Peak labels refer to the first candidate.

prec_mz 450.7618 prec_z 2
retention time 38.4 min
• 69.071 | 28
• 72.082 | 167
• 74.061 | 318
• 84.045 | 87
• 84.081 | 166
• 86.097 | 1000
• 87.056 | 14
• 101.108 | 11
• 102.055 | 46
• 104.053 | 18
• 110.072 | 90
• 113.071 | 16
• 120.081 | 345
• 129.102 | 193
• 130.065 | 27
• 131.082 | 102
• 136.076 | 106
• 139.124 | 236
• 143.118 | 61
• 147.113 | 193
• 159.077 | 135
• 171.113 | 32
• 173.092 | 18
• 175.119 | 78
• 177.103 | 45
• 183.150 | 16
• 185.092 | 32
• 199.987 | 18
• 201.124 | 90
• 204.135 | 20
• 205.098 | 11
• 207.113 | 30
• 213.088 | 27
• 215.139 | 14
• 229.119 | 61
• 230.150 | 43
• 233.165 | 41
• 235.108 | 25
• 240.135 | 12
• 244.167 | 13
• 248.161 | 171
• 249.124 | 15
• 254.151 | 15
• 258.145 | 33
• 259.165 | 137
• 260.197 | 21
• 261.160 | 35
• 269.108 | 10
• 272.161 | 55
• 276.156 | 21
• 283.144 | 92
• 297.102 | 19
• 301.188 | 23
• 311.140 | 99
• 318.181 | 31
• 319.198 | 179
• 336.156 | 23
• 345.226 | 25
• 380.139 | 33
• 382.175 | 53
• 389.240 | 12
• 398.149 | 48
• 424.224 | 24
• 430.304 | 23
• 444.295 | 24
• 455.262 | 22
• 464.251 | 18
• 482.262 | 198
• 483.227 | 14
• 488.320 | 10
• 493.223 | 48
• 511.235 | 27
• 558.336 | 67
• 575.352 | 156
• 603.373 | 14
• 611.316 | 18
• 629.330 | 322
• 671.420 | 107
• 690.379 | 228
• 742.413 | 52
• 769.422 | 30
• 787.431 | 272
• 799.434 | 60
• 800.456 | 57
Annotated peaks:
y1+: 175.12
y4+: 488.32
y5+: 575.35
y6+: 690.38
y7+: 787.43
y7-H2O+: 769.42
a2+: 183.15
imm L/I: 86.10
Sequence: IPDSSLIR (confident, 98%)
PTMs: none
Monoisotopic mass: 899.5076 Da
Share of listed intensity explained: 26%
Cleavages seen: 5 of 7
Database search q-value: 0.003
Order not fixed by the main ion series: S5-I7
Another precursor seems to contribute: TGIFYATK [z=2] - y1+ 147.11, b2+ 159.08, y2+ 248.16, b3+ 272.16, y3+ 319.20, y4+ 482.26, y5+ 629.33, y6+ 742.41, y7+ 799.43

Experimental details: Sample details: organism: Treponema phagedenis; material: cell pellet. Digestion was done with trypsin. Acquisition instrument: Q Exactive.